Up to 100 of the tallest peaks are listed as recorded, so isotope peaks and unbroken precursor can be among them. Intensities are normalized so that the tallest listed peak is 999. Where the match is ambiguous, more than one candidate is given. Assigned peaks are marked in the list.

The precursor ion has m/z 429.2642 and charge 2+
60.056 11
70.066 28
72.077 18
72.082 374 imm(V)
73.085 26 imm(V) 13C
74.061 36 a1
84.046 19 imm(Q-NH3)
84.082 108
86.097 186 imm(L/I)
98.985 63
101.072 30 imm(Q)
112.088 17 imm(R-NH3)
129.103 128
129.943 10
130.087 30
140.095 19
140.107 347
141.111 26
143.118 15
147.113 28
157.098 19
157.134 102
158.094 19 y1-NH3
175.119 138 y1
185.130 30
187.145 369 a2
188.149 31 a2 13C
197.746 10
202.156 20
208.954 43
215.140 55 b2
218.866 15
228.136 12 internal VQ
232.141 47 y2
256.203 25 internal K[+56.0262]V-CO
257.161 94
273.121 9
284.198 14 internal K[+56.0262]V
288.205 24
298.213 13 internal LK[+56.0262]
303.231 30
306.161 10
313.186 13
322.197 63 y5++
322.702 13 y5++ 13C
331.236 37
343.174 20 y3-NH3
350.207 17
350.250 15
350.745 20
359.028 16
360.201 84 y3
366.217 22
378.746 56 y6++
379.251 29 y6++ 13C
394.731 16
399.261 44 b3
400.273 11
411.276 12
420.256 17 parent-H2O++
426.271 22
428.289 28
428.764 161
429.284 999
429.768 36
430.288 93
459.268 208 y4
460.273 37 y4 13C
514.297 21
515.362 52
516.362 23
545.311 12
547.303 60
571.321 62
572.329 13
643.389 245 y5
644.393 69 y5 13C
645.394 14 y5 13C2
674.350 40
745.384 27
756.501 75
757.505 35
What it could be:
1) TLK[+56.0262]VQGR: strong
Modifications: propionylation on K3
Calculated monoisotopic mass: 856.5131 Da
Precursor mass error: +0.9 ppm
Explained intensity: 42%
Bonds covered: 6 of 6
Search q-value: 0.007
Taxon: Bos taurus
Measured neutral mass: 856.514 Da
Residues whose order the peaks leave open: none

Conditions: Taxonomy: Homo sapiens. Conditions of this sample: strain: U2OS; material: cells (histone gel bands from total extract). Peptides were produced with trypsin as the protease. The mass spectrometer used was Q Exactive HF, with HCD as the fragmentation method.